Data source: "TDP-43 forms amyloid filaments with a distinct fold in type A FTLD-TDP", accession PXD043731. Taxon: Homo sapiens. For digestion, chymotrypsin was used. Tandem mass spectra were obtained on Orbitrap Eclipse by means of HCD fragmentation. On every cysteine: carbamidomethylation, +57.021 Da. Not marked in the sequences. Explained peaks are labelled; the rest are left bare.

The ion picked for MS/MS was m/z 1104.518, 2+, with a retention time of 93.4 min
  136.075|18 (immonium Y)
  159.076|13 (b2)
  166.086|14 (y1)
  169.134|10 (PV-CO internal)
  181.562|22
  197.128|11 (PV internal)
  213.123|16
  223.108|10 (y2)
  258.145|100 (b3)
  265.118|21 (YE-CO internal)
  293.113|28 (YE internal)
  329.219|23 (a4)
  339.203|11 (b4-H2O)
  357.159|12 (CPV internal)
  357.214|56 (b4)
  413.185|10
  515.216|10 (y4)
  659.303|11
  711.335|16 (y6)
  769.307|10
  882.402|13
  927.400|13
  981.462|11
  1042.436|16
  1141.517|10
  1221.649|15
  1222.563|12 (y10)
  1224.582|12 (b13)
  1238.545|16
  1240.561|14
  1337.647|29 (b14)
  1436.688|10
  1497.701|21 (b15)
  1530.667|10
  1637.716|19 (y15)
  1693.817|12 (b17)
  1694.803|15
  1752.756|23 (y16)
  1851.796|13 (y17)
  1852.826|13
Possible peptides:
#1 TGVVVDSGDGVTHICPVYEGF - 99%
Chemical formula: C97H146N24O33S
Explained intensity: 69%
Backbone bonds with an ion: 12 of 20
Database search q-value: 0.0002
Species: Homo sapiens
Neutral mass: 2207.021 Da